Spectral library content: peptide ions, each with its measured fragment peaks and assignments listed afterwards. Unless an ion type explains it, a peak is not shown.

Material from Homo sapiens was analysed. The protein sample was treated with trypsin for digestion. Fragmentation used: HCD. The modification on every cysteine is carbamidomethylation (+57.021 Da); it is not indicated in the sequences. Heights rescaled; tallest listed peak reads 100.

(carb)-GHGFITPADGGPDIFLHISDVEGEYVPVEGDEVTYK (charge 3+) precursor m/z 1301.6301
(129.102,5%)[y1-H2O]  (130.086,4%)[y1-NH3]  (136.076,8%)[imm. Y]  (147.113,8%)[y1]  (167.093,7%)[int. HG-CO]
(195.088,11%)[int. HG]  (197.129,6%)[int. VP]  (210.099,10%)[a2]  (223.156,4%)[int. LH-CO]  (238.094,51%)[b2]
(251.151,6%)[int. LH]  (295.115,70%)[b3]  (310.176,12%)[y2]  (326.171,12%)[int. PDI]  (411.224,25%)[y3]
(414.188,24%)[a4]  (442.183,100%)[b4]  (453.211,6%)[int. HISD]  (498.220,13%)[int. PVEGD]  (510.293,11%)[y4]
(527.273,13%)[a5]  (555.267,47%)[b5]  (560.264,5%)[y10-NH3^2]  (627.262,13%)[int. PVEGDE]  (638.305,40%)[b6-H2O]
(656.315,16%)[b6]  (811.384,22%)[y7]  (939.434,6%)[b9]  (940.426,16%)[y8]  (1118.545,5%)[y10-H2O]
(1136.548,65%)[y10]  (1235.621,12%)[y11]  (1265.559,5%)[b13]  (1398.679,8%)[y12]  (1584.751,6%)[y14]
Confidence: high

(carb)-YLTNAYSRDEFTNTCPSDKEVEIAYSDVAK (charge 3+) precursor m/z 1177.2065
(300.119,30%)[int. PSD]  (317.218,95%)[y3]  (320.160,97%)[b2]  (403.198,33%)[b3-H2O]  (421.208,33%)[b3]
(428.213,51%)[int. PSDK]  (432.246,36%)[y4]  (437.166,20%)[int. AYSD]  (517.241,22%)[b4-H2O]  (519.278,64%)[y5]
(557.258,27%)[int. PSDKE]  (606.287,67%)[b5]  (676.357,26%)[y12^2]  (676.855,39%)[y12^2 13C]  (682.338,77%)[y6]
(753.378,99%)[y7]  (825.912,45%)[y15^2]  (826.415,57%)[y15^2 13C]  (866.461,51%)[y8]  (905.933,21%)[y16^2]
(995.501,65%)[y9]  (1094.570,65%)[y10]  (1127.510,35%)[b9]  (1171.535,24%)[prec-NH3^3]  (1210.013,20%)[b20-NH3^2]
(1218.528,22%)[b20^2]  (1223.617,56%)[y11]  (1256.548,64%)[b10]  (1332.576,30%)[b22^2]  (1351.711,33%)[y12]
(1403.620,51%)[b11]  (1462.651,20%)[y25^2]  (1598.687,26%)[b27-NH3^2]  (1618.707,32%)[b13]  (1650.822,100%)[y15]
(1719.766,37%)[b14]  (1851.791,31%)[a15]  (1862.746,27%)[b15-NH3]  (1879.786,63%)[b15]  (1880.791,85%)[b15 13C]
Confidence: very high

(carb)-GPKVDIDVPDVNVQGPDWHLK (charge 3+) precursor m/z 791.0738
(101.071,9%)[imm. Q]  (110.072,9%)[imm. H]  (129.102,10%)[y1-H2O]  (147.113,17%)[y1]  (186.124,9%)[int. VN-CO]
(213.087,74%)[int. PD]  (214.118,17%)[int. VN]  (226.155,9%)[int. PK]  (228.134,11%)[int. VQ]  (260.197,11%)[y2]
(312.155,32%)[int. DVP]  (397.256,17%)[y3]  (425.251,11%)[b4]  (426.198,73%)[int. PDVN]  (426.722,7%)[y7^2]
(481.746,9%)[y8-H2O^2]  (482.238,18%)[y8-NH3^2]  (490.750,9%)[y8^2]  (525.267,22%)[int. PDVNV]  (583.335,20%)[y4]
(589.806,8%)[b11^2]  (653.325,8%)[int. PDVNVQ]  (696.362,18%)[b13^2]  (744.364,12%)[y13-NH3^2]  (752.881,41%)[y13^2]
(785.395,9%)[prec-NH3^3]  (795.414,27%)[y6]  (802.411,8%)[y14^2]  (850.434,8%)[b8-NH3]  (852.436,100%)[y7]
(867.457,77%)[b8]  (962.485,14%)[y8-H2O]  (963.469,58%)[y8-NH3]  (980.495,51%)[y8]  (1193.607,36%)[y10]
(1292.652,18%)[b12]  (1407.703,10%)[y12]  (1504.754,14%)[y13]
Confidence: very high